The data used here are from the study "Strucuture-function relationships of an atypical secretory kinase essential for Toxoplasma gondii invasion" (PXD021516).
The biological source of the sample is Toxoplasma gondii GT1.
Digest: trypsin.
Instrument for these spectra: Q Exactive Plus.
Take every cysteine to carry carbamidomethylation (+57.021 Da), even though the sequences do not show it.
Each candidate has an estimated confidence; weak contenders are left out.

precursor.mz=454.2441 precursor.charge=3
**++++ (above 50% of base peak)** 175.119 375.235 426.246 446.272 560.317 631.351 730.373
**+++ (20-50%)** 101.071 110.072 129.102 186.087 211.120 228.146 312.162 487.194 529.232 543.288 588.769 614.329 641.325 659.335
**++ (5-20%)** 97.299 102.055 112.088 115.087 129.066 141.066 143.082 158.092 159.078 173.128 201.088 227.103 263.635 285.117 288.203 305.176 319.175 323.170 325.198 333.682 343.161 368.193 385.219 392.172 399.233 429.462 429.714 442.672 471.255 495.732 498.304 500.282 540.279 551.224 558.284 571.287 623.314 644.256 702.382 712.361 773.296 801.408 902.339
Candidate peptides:
* KPSSASTAANASLR	0.99
Calculated mass: 1359.7106 Da
Precursor mass error: -0.1 ppm
Intensity explained: 51%
Bond coverage: 9 of 13
Protein: RSC6/BAF60A-like with A SWIB domain, related protein (TGGT1_248120, S7V1Q1)
Residues whose order the peaks leave open: K1-A5
Ion assignments:
175.119 y1
288.203 y2
375.235 y3
446.272 y4
560.317 y5
631.351 y6
702.382 y7
471.255 b5
558.284 b6
659.335 b7
730.373 b8
801.408 b9
158.092 y1-NH3
543.288 y5-NH3
614.329 y6-NH3
540.279 b6-H2O
641.325 b7-H2O
712.361 b8-H2O
115.087 AA-CO internal
141.066 SA-H2O internal
143.082 AA internal
159.078 SA internal
186.087 AN internal
343.161 PSSA internal
112.088 immonium R-NH3